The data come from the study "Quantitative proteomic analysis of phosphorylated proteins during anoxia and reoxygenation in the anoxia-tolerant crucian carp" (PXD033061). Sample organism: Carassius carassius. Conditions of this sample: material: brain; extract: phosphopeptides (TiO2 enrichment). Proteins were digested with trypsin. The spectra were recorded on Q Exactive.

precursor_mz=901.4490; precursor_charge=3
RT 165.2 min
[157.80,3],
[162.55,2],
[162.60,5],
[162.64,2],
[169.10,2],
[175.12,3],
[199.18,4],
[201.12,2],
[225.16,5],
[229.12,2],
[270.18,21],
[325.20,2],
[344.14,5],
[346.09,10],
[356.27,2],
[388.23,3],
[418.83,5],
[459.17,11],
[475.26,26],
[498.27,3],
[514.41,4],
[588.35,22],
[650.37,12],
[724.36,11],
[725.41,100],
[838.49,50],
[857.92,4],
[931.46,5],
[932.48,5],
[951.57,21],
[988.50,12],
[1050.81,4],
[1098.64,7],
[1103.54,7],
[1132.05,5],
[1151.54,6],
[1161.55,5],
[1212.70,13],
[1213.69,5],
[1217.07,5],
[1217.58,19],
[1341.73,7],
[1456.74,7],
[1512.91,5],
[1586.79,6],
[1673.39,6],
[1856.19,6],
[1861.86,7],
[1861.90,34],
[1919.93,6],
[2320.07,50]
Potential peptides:
#1 VGIIDDDIFEEDENFLIHLSNVR (confident)
Molecular formula: C120H184N30O41
Precursor mass error: +0.6 ppm
Explained intensity: 72%
Bond coverage: 14 of 22
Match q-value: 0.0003
Precursor neutral mass: 2701.325 Da
Order taken from the database: V1-I3, D5-I8, E13-N14, N21-V22
Identified fragments:
| m/z | ion |
|---|---|
| 725.41 | y6 |
| 838.49 | y7 |
| 2320.07 | y19 |
| 1861.90 | y15 |
| 475.26 | y4 |
| 588.35 | y5 |
| 270.18 | b3 |
| 951.57 | y8 |
| 988.50 | b9 |
| 459.17 | internal IDDD |
| 346.09 | internal DDD |
| 1098.64 | y9 |
| 1456.74 | y12 |
| 1341.73 | y11 |
| 1151.54 | y19-H2O++ |
| 931.46 | y15++ |
| 344.14 | internal IDD |
| 1217.07 | y20++ |
| 857.92 | y14++ |
| 175.12 | y1 |
| 388.23 | y3 |
| 201.12 | internal LS |
| 229.12 | internal ID |